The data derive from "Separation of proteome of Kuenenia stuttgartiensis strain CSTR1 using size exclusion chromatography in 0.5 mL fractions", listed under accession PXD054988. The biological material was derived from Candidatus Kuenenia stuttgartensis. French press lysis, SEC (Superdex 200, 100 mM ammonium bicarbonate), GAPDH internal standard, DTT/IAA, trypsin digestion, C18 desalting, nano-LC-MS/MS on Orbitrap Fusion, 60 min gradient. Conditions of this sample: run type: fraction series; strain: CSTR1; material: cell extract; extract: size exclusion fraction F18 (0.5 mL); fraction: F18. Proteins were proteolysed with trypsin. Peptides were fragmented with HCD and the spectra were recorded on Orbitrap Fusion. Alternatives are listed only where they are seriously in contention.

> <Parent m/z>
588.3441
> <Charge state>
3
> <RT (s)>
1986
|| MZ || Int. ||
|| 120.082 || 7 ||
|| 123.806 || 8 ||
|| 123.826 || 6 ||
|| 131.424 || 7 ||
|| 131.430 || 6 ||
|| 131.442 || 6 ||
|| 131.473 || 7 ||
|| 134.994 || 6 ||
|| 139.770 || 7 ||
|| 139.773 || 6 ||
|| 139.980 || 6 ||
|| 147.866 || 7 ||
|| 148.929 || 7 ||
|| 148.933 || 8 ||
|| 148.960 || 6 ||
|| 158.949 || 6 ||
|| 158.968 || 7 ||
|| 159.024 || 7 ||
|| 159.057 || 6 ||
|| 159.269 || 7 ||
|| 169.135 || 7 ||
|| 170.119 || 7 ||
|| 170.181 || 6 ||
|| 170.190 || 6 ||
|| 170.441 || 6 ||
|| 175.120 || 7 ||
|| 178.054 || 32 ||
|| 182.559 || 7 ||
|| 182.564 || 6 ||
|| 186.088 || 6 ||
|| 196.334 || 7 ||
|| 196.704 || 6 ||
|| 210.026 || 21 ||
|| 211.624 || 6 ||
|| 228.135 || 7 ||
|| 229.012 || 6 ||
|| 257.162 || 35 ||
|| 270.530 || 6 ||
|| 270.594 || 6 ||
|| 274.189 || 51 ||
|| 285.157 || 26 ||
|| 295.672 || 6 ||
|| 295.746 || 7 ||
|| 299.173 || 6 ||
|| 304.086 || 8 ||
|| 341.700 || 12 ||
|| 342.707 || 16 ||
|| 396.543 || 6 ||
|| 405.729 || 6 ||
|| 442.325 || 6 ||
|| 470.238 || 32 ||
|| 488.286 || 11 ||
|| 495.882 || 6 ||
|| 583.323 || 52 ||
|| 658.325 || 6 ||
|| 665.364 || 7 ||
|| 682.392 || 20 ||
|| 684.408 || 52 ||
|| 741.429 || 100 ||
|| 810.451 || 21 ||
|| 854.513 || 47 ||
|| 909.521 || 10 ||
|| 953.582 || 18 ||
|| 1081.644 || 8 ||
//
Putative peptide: [+57.0215]-NIGQIVQVIGPVVDVR (prob. 0.40)
Identified fragments: 175.120: y1, 186.088: internal-GQ, 228.135: internal-VQ, 257.162: a2, 274.189: y2, 285.157: b2, 299.173: internal-IGQ, 342.707: y6++, 470.238: b4, 488.286: y4, 583.323: b5, 665.364: b6-NH3, 682.392: b6, 684.408: y6, 741.429: y7, 810.451: b7, 854.513: y8, 909.521: b8, 953.582: y9, 1081.644: y10